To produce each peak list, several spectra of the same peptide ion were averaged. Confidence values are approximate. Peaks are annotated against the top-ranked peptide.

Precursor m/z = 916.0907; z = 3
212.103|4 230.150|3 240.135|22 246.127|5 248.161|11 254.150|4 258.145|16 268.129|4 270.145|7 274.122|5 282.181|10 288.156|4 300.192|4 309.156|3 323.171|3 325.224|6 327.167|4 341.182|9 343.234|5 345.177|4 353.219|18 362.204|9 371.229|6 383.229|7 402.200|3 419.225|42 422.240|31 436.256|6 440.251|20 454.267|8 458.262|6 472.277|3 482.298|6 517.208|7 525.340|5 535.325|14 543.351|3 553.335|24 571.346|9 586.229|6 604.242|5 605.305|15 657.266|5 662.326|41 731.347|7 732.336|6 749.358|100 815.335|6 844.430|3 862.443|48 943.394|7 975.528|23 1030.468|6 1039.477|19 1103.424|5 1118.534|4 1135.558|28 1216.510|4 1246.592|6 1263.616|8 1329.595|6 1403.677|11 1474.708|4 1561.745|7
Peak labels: {"749.358": "y7", "862.443": "y8", "419.225": "y4", "662.326": "y6", "1135.558": "y10", "553.335": "b6-H2O", "975.528": "y9", "240.135": "b3-H2O", "440.251": "b5-H2O", "1039.477": "y20-H3PO4^2", "353.219": "b4-H2O", "258.145": "b3", "605.305": "y5", "248.161": "y2", "1403.677": "y13-H2O", "362.204": "y3", "571.346": "b6", "1263.616": "y11", "1561.745": "y15-H3PO4", "517.208": "int. PTSC(cam)A", "270.145": "int. SIS-H2O", "731.347": "y7-H2O", "458.262": "b5", "371.229": "b4", "732.336": "y7-NH3", "1246.592": "y11-NH3", "343.234": "a4", "274.122": "int. C(cam)L", "246.127": "int. C(cam)L-CO", "288.156": "int. SIS", "1474.708": "y14-H2O", "345.177": "y3-NH3", "1118.534": "y10-NH3", "543.351": "a6", "844.430": "y8-H2O", "402.200": "y4-NH3", "230.150": "a3"}
Best candidate: VASISLPTSC(cam)AS(ph)AGTQC(cam)LISGWGNTK
Probability: 40%
Could also be: VASISLPTSC(cam)ASAGT(ph)QC(cam)LISGWGNTK (confidence 35%); VASISLPTS(ph)C(cam)ASAGTQC(cam)LISGWGNTK (confidence 10%); VASISLPT(ph)SC(cam)ASAGTQC(cam)LISGWGNTK (confidence 10%)

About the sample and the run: The sample under study is from Escherichia coli. Fragmentation technique: HCD.